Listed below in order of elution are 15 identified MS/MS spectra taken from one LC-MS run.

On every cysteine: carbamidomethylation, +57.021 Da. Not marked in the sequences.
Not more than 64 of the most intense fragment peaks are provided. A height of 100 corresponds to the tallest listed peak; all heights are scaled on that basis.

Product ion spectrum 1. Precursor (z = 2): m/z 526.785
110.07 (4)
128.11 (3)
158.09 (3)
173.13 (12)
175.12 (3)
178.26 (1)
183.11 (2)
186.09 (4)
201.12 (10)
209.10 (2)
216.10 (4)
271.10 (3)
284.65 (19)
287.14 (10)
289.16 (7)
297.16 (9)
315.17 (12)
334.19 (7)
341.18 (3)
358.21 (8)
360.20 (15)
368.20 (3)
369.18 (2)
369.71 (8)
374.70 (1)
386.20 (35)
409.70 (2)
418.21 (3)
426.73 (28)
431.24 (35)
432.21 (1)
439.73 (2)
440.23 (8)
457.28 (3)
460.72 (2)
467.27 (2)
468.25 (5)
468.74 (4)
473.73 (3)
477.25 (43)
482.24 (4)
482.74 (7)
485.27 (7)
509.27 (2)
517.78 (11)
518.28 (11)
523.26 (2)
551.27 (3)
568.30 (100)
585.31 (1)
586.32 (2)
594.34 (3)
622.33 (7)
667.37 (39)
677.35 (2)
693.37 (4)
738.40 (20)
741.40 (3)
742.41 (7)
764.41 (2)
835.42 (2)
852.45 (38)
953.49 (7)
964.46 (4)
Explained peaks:
- 568.30: y6+
- 477.25: y10++
- 667.37: y7+
- 852.45: y9+
- 431.24: y5+
- 386.20: b4+
- 426.73: y9++
- 738.40: y8+
- 284.65: y6++
- 360.20: y4+
- 173.13: a2+
- 315.17: b3+
- 518.28: precursor-NH3++
- 517.78: precursor-H2O++
- 201.12: b2+
- 287.14: TNA internal
- 297.16: b3-H2O+
- 358.21: a4+
- 369.71: y8++
- 334.19: y7++
- 953.49: y10+
- 622.33: b6+
- 289.16: y3+
- 485.27: b5+
- 468.25: b5-NH3+
- 110.07: imm H
- 693.37: b7+
- 186.09: NA internal
- 468.74: y10-NH3++
- 216.10: TN internal
- 457.28: a5+
- 175.12: y1+
- 368.20: b4-H2O+
- 418.21: y9-NH3++
- 158.09: y1-NH3+
- 551.27: y6-NH3+
- 835.42: y9-NH3+
- 183.11: b2-H2O+
- 369.18: b4-NH3+
- 764.41: b8+
- 467.27: b5-H2O+
- 209.10: HA internal
First choice: VTNAVHAAGGR (confident, 99%)
Modifications: none
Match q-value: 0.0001

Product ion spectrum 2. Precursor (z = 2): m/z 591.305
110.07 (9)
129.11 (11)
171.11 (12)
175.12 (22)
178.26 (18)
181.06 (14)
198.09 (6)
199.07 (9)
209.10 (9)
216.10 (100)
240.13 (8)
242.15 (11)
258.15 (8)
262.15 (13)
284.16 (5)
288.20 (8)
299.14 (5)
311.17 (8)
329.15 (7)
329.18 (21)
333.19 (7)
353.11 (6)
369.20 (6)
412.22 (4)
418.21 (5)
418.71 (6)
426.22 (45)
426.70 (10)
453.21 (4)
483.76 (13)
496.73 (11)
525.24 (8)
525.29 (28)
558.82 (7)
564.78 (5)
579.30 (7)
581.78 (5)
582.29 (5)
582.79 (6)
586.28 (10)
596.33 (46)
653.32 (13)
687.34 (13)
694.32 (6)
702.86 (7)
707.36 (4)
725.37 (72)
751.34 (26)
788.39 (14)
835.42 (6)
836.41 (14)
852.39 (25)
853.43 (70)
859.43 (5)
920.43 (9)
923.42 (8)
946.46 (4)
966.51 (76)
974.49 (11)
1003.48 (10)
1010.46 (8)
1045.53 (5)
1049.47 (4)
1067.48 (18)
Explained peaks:
- 216.10: b2+
- 966.51: y9+
- 725.37: y7+
- 853.43: y8+
- 596.33: y6+
- 426.22: y4+
- 525.29: y5+
- 175.12: y1+
- 329.18: b3+
- 836.41: y8-NH3+
- 483.76: y9++
- 242.15: QL internal
- 110.07: imm H
- 199.07: b2-NH3+
- 311.17: b3-H2O+
- 329.15: QEA internal
- 579.30: y6-NH3+
- 582.79: precursor-NH3++
- 198.09: b2-H2O+
- 418.71: y8-NH3++
- 835.42: y8-H2O+
- 369.20: y3+
- 582.29: precursor-H2O++
- 418.21: y8-H2O++
- 707.36: y7-H2O+
First choice: SQLQEAVGGHR (confident, 99%)
Modifications: none
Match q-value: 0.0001
Likely interfering peptide: IGSATGDM(+15.99)VASR (2+, m/z 590.79): b2+ 171.11, b3+ 258.15, y2+ 262.15, y3+ 333.19, y6+ 694.32, y7+ 751.34, y8+ 852.39, y9+ 923.42, y10+ 1010.46, y11+ 1067.48

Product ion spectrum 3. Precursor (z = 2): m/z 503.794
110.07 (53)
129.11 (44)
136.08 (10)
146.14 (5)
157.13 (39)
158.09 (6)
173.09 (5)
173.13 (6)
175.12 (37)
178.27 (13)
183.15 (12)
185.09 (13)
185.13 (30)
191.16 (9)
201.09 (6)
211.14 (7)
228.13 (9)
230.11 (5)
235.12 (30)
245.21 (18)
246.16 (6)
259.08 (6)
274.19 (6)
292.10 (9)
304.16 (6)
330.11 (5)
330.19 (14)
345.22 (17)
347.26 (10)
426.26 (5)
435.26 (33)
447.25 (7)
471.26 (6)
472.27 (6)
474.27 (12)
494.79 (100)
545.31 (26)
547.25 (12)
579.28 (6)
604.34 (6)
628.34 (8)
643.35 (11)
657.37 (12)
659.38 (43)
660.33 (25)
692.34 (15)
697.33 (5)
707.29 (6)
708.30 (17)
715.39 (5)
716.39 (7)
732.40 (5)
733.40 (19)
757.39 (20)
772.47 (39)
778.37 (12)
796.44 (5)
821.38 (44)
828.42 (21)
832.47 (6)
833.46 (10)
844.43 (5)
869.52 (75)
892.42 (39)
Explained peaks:
- 494.79: precursor-H2O++
- 869.52: y8+
- 110.07: imm H
- 659.38: y6+
- 772.47: y7+
- 175.12: y1+
- 435.26: y8++
- 235.12: b2+
- 733.40: b7+
- 330.19: y6++
- 183.15: PL-CO internal
- 211.14: PL internal
- 274.19: y2+
- 158.09: y1-NH3+
- 832.47: b8+
- 426.26: y8-H2O++
- 715.39: b7-H2O+
First choice: HPLSQGLVR (confident, 99%)
Modifications: none
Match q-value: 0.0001

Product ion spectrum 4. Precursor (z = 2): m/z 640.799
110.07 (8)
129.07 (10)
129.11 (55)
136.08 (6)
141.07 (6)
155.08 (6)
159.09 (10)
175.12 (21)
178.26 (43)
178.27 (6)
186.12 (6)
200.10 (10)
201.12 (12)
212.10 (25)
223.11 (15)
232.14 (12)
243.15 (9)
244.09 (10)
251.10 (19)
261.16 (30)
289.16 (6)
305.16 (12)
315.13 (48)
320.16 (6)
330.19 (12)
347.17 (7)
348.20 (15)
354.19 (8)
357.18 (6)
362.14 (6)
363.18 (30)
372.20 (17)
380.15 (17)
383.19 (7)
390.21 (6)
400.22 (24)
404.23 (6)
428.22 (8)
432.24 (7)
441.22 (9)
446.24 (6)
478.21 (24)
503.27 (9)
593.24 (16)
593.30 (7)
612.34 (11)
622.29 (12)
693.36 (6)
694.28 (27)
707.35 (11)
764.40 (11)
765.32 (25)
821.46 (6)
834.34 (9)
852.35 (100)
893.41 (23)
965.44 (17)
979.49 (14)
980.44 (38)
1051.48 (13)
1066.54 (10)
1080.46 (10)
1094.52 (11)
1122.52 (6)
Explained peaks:
- 980.44: y9+
- 212.10: b3-H2O+
- 893.41: y8+
- 175.12: y1+
- 1051.48: y10+
- 232.14: y2+
- 707.35: y6+
- 593.30: y5+
- 347.17: y3+
- 1122.52: y11+
- 141.07: b2-H2O+
- 446.24: y4+
First choice: GTAASGENFVDGR (confident, 99%)
Modifications: none
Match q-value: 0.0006

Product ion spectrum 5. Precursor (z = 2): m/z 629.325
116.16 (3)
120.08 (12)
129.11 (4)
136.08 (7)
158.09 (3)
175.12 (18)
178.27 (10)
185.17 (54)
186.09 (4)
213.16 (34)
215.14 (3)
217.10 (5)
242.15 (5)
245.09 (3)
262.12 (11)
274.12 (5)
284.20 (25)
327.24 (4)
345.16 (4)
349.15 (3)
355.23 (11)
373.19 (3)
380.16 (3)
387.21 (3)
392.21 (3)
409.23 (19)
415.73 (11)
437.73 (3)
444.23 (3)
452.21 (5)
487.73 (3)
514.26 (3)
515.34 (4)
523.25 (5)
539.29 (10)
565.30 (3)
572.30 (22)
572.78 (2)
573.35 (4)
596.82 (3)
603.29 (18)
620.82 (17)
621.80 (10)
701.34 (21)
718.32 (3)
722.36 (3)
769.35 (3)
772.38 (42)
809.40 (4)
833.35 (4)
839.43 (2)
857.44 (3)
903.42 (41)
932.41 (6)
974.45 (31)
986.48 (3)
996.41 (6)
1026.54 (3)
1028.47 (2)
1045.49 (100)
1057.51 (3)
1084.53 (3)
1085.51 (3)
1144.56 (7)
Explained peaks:
- 1045.49: y9+
- 185.17: a2+
- 772.38: y6+
- 903.42: y7+
- 213.16: b2+
- 974.45: y8+
- 284.20: b3+
- 572.30: y4+
- 701.34: y5+
- 409.23: y3+
- 175.12: y1+
- 355.23: b4+
- 136.08: imm Y
- 1144.56: y10+
- 452.21: y7++
- 242.15: VAA internal
- 523.25: y9++
- 274.12: AAM internal
- 327.24: a4+
- 345.16: AAMA internal
- 487.73: y8++
- 392.21: y3-NH3+
- 158.09: y1-NH3+
- 373.19: VAAM internal
- 572.78: y10++
- 1028.47: y9-NH3+
First choice: IVAAMAEYPHR (confident, 99%)
Modifications: none
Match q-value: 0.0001
Likely interfering peptide: FNYDDPSPM(+15.99)R (2+, m/z 629.26): b2+ 262.12, y5+ 603.29, y6+ 718.32, y7+ 833.35, y8+ 996.41

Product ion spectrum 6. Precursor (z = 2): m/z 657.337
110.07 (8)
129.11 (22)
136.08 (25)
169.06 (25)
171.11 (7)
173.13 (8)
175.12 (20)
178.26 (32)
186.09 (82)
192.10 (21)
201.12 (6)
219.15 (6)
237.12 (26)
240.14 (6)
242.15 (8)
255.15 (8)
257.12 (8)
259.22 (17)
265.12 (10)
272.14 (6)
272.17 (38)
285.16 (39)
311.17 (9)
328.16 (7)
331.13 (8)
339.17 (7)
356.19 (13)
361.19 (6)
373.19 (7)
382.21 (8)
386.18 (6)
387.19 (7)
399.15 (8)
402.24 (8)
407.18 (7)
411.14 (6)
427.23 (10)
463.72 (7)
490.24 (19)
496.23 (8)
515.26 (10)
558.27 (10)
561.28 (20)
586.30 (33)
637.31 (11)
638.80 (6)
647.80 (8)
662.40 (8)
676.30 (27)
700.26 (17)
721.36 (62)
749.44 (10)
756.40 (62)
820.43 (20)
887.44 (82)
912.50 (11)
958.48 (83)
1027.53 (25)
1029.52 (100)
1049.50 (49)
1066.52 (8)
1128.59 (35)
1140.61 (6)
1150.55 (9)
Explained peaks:
- 1029.52: y10+
- 958.48: y9+
- 186.09: b2+
- 887.44: y8+
- 756.40: y7+
- 285.16: b3+
- 272.17: y2+
- 1128.59: y11+
- 586.30: y5+
- 169.06: b2-NH3+
- 175.12: y1+
- 356.19: b4+
- 427.23: b5+
- 515.26: y4+
- 558.27: b6+
- 242.15: VAA internal
- 257.12: AAN internal
- 255.15: y2-NH3+
- 171.11: VA internal
- 339.17: b4-NH3+
- 373.19: VAAM internal
First choice: GQVAAMVAANEPR (confident, 99%)
Modifications: none
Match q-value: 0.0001

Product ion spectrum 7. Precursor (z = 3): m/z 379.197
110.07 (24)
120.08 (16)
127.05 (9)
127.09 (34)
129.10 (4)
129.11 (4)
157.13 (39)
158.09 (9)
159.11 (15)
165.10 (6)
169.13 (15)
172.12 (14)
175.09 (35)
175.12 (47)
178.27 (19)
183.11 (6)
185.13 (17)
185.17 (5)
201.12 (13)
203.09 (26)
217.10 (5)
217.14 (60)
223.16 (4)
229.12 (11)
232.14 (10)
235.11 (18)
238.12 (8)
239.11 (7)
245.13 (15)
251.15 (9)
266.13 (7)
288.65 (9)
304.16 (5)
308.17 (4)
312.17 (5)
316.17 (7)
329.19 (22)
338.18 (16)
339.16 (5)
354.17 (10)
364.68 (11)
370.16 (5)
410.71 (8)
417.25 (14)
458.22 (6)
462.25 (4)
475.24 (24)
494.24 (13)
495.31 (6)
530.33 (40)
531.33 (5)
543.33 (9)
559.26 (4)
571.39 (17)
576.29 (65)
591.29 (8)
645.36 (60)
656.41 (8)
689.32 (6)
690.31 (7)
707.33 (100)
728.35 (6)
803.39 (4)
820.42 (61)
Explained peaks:
- 707.33: y5+
- 576.29: y4+
- 820.42: y6+
- 217.14: ML-CO internal
- 175.12: y1+
- 157.13: a2+
- 175.09: AM-CO internal
- 203.09: AM internal
- 110.07: imm H
- 475.24: y3+
- 185.13: b2+
- 338.18: y2+
- 245.13: ML internal
- 354.17: y5++
- 288.65: y4++
- 158.09: y1-NH3+
- 410.71: y6++
- 238.12: y3++
- 239.11: TH internal
- 690.31: y5-NH3+
- 316.17: b3+
- 689.32: y5-H2O+
- 458.22: y3-NH3+
- 370.16: MTH internal
- 803.39: y6-NH3+
- 559.26: y4-NH3+
First choice: LAMLMTHYR (confident, 99%)
Modifications: none
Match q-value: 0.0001

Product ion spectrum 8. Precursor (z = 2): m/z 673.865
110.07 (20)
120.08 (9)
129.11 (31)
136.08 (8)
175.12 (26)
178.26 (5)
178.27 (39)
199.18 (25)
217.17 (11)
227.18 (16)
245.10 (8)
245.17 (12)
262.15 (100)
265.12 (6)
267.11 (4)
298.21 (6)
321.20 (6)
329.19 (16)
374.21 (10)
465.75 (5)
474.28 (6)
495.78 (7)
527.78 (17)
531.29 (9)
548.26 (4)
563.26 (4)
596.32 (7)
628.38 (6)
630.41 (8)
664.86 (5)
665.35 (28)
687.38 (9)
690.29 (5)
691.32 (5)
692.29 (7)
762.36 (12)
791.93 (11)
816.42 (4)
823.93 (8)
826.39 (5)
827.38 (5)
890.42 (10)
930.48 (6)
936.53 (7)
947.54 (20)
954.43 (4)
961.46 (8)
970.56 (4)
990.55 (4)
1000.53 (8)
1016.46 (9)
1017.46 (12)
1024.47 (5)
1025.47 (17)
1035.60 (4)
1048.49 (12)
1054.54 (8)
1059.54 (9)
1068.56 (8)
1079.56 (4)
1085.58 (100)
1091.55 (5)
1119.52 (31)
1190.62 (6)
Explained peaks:
- 262.15: y2+
- 1085.58: b11+
- 665.35: precursor-NH3++
- 175.12: y1+
- 1068.56: b11-NH3+
- 1190.62: y12+
- 664.86: precursor-H2O++
- 1091.55: y11+
- 970.56: b10+
First choice: RVLSGMLAAADSR (probable, 90%)
Modifications: none
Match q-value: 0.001

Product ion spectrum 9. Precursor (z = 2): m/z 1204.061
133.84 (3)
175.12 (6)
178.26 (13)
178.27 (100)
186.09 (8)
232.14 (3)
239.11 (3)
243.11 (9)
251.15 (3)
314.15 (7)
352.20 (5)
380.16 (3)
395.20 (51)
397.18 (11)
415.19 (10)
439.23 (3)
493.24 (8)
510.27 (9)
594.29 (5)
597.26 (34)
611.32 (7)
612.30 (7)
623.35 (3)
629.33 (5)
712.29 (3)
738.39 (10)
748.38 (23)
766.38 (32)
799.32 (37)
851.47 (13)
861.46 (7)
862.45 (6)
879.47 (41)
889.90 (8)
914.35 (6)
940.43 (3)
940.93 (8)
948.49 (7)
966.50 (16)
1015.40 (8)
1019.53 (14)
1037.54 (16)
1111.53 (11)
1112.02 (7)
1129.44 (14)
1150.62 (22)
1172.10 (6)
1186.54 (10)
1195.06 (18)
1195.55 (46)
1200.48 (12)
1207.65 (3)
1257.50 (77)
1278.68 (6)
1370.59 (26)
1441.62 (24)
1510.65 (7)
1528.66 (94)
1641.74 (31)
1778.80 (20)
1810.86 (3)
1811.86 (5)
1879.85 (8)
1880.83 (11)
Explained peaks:
- 1528.66: y15+
- 1257.50: y12+
- 395.20: y3+
- 1195.55: precursor-NH3++
- 879.47: b9+
- 799.32: y7+
- 597.26: y5+
- 766.38: b8+
- 1641.74: y16+
- 1370.59: y13+
- 1441.62: y14+
- 748.38: b8-H2O+
- 1150.62: b12+
- 1778.80: y17+
- 1195.06: precursor-H2O++
- 1037.54: b11+
- 966.50: b10+
- 1019.53: b11-H2O+
- 1129.44: y10+
- 851.47: a9+
- 1200.48: y11+
- 397.18: b5-H2O+
- 415.19: b5+
- 738.39: b16-H2O++
- 243.11: b3+
- 510.27: b6-H2O+
- 1879.85: y18+
- 889.90: y17++
- 186.09: b2+
- 1015.40: y9+
- 940.93: b20-NH3++
- 314.15: b4+
- 1510.65: y15-H2O+
- 611.32: b7-H2O+
- 948.49: b10-H2O+
- 612.30: b7-NH3+
- 861.46: b9-H2O+
- 862.45: b9-NH3+
- 914.35: y8+
- 1278.68: b14+
- 175.12: y1+
- 629.33: b7+
- 1811.86: b19+ 13C
- 352.20: LTH internal
- 239.11: TH internal
- 940.43: y18++
- 1207.65: b13+
- 232.14: y2+
- 1810.86: b19+
- 712.29: y6+
- 251.15: HI internal
- 439.23: THIS internal
First choice: NAGATLTHISAIGANTDSDSDYGR (confident, 99%)
Modifications: none
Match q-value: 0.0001

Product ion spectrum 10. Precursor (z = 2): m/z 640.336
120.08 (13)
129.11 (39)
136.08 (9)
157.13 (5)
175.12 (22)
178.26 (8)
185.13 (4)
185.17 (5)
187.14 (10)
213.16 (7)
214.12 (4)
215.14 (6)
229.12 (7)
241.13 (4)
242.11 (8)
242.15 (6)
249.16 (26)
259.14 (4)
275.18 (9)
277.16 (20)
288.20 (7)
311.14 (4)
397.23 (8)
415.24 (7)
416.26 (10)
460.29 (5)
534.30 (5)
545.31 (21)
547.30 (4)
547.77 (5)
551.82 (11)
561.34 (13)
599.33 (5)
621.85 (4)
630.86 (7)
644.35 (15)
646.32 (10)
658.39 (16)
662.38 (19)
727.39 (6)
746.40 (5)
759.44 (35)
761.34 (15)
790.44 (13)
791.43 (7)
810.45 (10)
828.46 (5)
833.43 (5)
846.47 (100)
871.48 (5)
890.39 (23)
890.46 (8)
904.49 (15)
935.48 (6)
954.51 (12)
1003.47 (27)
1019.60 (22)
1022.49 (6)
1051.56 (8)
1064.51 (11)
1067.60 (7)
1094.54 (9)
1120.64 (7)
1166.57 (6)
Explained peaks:
- 175.12: y1+
- 662.38: y6+
- 904.49: y8+
- 120.08: imm F
- 790.44: y7+
- 561.34: y5+
- 1051.56: y9+
- 229.12: b2+
- 288.20: y2+
- 1166.57: y10+
- 460.29: y4+
First choice: LDFNQTTATLR (confident, 99%)
Modifications: none
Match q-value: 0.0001

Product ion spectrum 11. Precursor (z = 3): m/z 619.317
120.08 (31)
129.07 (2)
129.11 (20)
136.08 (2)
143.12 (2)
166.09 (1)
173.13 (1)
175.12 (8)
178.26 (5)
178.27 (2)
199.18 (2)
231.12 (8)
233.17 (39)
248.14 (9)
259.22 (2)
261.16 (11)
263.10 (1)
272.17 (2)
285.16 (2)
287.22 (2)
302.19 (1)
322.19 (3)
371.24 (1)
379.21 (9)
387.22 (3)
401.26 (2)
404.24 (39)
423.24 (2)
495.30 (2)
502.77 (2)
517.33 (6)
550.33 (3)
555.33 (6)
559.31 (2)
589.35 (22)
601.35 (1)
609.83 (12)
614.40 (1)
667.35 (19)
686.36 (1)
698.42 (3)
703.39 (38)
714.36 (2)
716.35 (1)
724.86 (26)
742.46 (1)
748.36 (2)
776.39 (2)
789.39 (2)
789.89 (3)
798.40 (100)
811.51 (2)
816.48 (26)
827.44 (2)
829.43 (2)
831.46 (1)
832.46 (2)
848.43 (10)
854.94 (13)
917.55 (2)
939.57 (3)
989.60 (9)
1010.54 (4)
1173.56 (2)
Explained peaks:
- 798.40: y14++
- 233.17: a2+
- 120.08: imm F
- 724.86: y13++
- 667.35: y12++
- 854.94: y15++
- 609.83: y11++
- 261.16: b2+
- 848.43: y8+
- 175.12: y1+
- 789.89: y14-NH3++
- 322.19: y2+
- 423.24: y3+
- 559.31: y10++
- 129.07: GA internal
- 789.39: y14-H2O++
- 502.77: y9++
- 263.10: FD internal
- 716.35: y13-NH3++
- 371.24: TLR internal
First choice: FLFDDTLRPGAAETFR (confident, 99%)
Modifications: none
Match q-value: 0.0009

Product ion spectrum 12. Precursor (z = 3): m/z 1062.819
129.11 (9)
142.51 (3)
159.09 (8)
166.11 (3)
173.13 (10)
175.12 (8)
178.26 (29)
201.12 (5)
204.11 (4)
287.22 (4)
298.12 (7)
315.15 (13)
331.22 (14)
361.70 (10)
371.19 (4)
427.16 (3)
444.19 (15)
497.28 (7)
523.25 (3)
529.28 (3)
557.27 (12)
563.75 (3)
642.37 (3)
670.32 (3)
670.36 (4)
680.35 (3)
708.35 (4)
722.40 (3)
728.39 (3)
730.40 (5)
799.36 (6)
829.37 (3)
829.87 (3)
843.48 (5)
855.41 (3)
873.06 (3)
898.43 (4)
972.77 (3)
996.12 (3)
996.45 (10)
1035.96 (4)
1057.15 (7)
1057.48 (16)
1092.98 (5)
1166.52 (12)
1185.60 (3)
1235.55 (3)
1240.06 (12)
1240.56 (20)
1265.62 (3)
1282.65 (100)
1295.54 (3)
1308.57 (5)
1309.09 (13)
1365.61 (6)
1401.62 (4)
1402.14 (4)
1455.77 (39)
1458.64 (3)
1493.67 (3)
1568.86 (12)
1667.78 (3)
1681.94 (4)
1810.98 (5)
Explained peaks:
- 1240.56: y20++ 13C
- 1057.48: precursor-NH3+++ 13C
- 331.22: y2+
- 1166.52: y19++
- 1240.06: y20++
- 996.45: y25+++ 13C
- 361.70: y5++
- 173.13: a2+
- 175.12: y1+
- 1057.15: precursor-NH3+++
- 1365.61: y22++
- 201.12: b2+
- 1092.98: y18++
- 708.35: b7+
- 1035.96: y17++
- 829.87: y13++ 13C
- 996.12: y25+++
- 722.40: y5+
- 855.41: b8+
- 829.37: y13++
- 1493.67: y25++
- 680.35: a7+
- 166.11: y2++
- 563.75: y8++
- 1295.54: y10-NH3+
First choice: TVANANHFFNGQVETLMGECEDYLDRR (probable, 90%)
Modifications: only the fixed ones
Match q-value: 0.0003

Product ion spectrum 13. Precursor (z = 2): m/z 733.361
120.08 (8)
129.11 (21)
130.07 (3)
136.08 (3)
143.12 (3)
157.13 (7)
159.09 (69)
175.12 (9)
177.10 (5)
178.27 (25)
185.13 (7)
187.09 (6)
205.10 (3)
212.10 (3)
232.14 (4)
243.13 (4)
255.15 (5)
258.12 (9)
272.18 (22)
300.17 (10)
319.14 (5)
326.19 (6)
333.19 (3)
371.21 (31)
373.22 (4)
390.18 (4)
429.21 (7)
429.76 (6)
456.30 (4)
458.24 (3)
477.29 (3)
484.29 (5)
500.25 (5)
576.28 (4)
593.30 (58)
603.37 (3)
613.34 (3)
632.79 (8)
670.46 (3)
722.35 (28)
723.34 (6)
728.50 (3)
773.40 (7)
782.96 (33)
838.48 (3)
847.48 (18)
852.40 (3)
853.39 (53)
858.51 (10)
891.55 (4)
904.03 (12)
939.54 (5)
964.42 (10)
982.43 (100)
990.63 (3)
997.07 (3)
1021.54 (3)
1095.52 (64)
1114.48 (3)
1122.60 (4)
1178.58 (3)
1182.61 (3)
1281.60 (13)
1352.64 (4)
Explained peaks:
- 982.43: y8+
- 159.09: imm W
- 1095.52: y9+
- 593.30: y5+
- 853.39: y7+
- 371.21: b3+
- 722.35: y6+
- 272.18: WL-CO internal
- 1281.60: y10+
- 964.42: y8-H2O+
- 300.17: WL internal
- 175.12: y1+
- 258.12: AW internal
- 632.79: y10-NH3++
- 157.13: a2+
- 185.13: b2+
- 429.21: WLE internal
- 484.29: b4+
- 500.25: AWLE internal
- 243.13: LE internal
- 232.14: y2+
- 1352.64: y11+
- 456.30: a4+
- 576.28: y5-NH3+
- 333.19: y3+
- 613.34: b5+
- 136.08: imm Y
First choice: LAWLEMEPYTGR (confident, 99%)
Modifications: none
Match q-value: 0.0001

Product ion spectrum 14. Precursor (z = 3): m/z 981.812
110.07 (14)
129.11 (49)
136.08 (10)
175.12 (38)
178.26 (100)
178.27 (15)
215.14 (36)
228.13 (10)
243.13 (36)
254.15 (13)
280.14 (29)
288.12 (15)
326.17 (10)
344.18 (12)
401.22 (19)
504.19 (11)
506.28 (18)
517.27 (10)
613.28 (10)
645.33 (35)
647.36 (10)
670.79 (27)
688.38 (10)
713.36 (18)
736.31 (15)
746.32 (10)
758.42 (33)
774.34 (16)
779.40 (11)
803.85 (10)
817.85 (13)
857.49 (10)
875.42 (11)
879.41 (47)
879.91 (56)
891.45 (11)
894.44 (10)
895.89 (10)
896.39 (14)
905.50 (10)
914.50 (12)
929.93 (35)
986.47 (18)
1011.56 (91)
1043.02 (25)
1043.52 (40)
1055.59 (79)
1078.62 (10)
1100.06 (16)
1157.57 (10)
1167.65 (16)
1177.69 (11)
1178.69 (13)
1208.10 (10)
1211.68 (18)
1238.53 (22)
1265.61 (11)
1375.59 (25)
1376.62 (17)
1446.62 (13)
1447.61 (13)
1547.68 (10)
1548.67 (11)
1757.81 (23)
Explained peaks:
- 879.91: y15++ 13C
- 879.41: y15++
- 1043.52: y18++ 13C
- 175.12: y1+
- 215.14: a2+
- 243.13: b2+
- 929.93: y16++
- 1043.02: y18++
- 1375.59: y11+
- 1757.81: y15+
- 1238.53: y10+
- 986.47: y17++
- 774.34: y13++
- 288.12: TAD internal
- 110.07: imm H
- 1447.61: y12+ 13C
- 1446.62: y12+
- 344.18: b3+
- 1548.67: y13+ 13C
- 779.40: y6+
- 326.17: b3-H2O+
- 746.32: b7+
- 613.28: b6-H2O+
- 136.08: imm Y
- 1547.68: y13+
First choice: LETADTDILITPITAHNDDDEIQAYR (confident, 99%)
Modifications: none
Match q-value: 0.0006

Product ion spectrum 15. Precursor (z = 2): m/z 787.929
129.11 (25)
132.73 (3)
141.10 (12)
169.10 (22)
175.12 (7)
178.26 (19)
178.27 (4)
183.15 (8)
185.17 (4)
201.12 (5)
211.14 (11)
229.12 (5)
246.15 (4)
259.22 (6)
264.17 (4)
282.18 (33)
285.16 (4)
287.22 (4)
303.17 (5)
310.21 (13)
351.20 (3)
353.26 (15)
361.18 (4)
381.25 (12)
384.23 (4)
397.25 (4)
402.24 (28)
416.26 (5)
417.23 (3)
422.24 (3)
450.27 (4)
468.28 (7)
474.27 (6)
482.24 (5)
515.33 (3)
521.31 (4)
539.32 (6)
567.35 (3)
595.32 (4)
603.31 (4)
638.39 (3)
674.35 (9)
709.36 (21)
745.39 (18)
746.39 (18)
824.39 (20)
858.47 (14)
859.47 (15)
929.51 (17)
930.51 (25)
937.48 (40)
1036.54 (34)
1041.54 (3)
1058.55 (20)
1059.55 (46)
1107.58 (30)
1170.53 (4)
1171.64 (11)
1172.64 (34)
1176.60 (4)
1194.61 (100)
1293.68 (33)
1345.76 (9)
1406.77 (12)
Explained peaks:
- 1194.61: y11+
- 937.48: y8+
- 1036.54: y9+
- 282.18: b3+
- 1293.68: y12+
- 1107.58: y10+
- 169.10: b2+
- 709.36: y6+
- 824.39: y7+
- 353.26: a4+
- 310.21: PLV internal
- 1406.77: y13+
- 141.10: a2+
- 381.25: b4+
- 211.14: PL internal
- 183.15: PL-CO internal
- 175.12: y1+
- 468.28: b5+
- 539.32: b6+
- 482.24: y4+
- 201.12: LD-CO internal
- 229.12: LD internal
- 450.27: b5-H2O+
- 264.17: b3-H2O+
- 397.25: PLVS internal
- 521.31: b6-H2O+
- 595.32: y5+
- 1176.60: y11-H2O+
- 638.39: b7+
- 567.35: PLVSAV internal
First choice: APLVSAVLDNLGYSR (confident, 99%)
Modifications: none
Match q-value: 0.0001

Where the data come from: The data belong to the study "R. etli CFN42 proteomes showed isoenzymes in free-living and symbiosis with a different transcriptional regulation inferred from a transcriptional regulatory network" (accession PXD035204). Sample organism: Rhizobium etli CFN 42. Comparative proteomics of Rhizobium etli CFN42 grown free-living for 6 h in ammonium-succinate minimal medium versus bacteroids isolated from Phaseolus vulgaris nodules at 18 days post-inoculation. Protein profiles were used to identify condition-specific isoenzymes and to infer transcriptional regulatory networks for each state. Sample details: strain: CFN42; material: free-living cells; setting: free-living culture; time: 6 h growth; medium: minimal medium with ammonium chloride and succinate. For digestion, trypsin was used. MS2 spectra: HCD, acquired on LTQ.